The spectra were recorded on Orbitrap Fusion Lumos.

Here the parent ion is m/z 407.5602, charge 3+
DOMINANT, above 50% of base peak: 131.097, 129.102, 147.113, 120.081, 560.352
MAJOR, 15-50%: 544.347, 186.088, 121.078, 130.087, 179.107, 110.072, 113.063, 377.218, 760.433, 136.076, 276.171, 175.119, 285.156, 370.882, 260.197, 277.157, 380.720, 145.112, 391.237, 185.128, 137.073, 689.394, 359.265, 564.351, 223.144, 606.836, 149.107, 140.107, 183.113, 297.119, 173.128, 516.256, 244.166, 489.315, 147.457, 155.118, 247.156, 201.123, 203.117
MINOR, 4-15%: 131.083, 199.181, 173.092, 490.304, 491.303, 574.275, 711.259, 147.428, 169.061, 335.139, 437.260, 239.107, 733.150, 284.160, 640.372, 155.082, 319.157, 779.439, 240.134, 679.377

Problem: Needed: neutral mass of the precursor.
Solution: That works out to 1219.659 Da: (m/z − 1.00728) × 3.

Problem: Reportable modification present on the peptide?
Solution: Yes. What should be reported: oxidation on M1.

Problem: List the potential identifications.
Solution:
1. M[Oxidation]SLLAEASRVK 99%

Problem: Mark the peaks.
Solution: 147.113 [y(1)], 489.315 [y(4)], 560.352 [y(5)], 689.394 [y(6)], 760.433 [y(7)], 380.720 [y(7)^2], 437.260 [y(8)^2], 129.102 [y(1)-H2O], 130.087 [y(1)-NH3], 284.160 [b(3)-CH4SO]

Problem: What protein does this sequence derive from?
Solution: Large ribosomal subunit protein uL4y (RPL4D, P49691), residues 345 to 355.